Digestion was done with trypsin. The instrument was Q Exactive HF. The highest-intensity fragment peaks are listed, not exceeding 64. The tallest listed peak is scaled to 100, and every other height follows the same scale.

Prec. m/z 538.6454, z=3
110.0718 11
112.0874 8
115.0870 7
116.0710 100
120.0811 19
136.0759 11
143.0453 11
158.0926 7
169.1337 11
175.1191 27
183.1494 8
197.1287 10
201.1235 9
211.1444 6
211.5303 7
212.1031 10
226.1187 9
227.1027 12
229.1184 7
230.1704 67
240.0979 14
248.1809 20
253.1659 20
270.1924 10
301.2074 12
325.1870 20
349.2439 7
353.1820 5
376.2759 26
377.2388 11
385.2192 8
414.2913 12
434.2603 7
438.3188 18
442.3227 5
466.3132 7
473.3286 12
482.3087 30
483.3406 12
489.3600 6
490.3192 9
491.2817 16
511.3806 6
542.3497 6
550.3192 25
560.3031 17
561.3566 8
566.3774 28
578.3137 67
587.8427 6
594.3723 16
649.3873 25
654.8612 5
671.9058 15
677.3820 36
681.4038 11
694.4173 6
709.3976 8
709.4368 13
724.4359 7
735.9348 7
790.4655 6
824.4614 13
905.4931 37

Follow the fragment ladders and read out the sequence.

The precursor, m/z 538.6454 with charge state 3+, has neutral mass 1612.914 Da.

y series, C-terminal residue first, counted from water plus a proton (19.018):
y1 116.0710: +97.0532 = P
y 709.4368: +593.3658 = residues not identified by this step
y 824.4614: +115.0246 = D
Beyond the last y ion, up to the whole peptide (MH+): 789.46 = residues not identified by this step

In the b series, reading runs from the N-terminus and begins at a proton (1.007):
b1 377.2388: +376.2315 = F with the terminal +229.16
b2 434.2603: +57.0215 = G
b3 491.2817: +57.0214 = G
b4 578.3137: +87.0320 = S
b5 677.3820: +99.0683 = V
b6 790.4655: +113.0835 = L/I
b7 905.4931: +115.0276 = D

Together the steps give [TMT6plex]-FGGSVLD{593.3658}P, with each open stretch written as its mass. I and L are not distinguished.

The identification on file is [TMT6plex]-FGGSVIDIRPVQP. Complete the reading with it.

593.3658: IRPVQ, 593.365 by calculation
Peptide mass: 1612.914 Da (calculated).

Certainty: 99%
Assigned peaks: y1 (116.0710), y6 (709.4368), y7 (824.4614), b1 (377.2388), b2 (434.2603), b3 (491.2817), b4 (578.3137), b5 (677.3820), b6 (790.4655), b7 (905.4931), b9 2+ (587.8427), y2-H2O (226.1187), y2-NH3 (227.1027), y3-H2O (325.1870), b4-H2O (560.3031), a1 (349.2439), a4 (550.3192), a5 (649.3873), internal-DIR (385.2192), internal-IRPV (466.3132), immonium R-NH3 (112.0874), immonium F (120.0811), whole tag (230.1704)